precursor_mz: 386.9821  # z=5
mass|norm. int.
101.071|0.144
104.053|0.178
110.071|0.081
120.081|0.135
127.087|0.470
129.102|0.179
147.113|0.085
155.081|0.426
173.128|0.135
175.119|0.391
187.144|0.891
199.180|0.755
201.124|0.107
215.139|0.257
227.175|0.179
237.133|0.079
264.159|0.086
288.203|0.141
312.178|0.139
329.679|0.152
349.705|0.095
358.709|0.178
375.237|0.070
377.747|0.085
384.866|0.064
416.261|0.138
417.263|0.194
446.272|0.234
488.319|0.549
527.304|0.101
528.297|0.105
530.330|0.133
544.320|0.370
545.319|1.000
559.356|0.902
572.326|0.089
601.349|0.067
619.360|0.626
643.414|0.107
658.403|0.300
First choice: unidentified

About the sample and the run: The biological material was derived from Homo sapiens. Recorded for this sample: material: brain tissue; clinical group: control. Digestion was done with trypsin. Fragmentation: HCD; instrument: Q Exactive HF.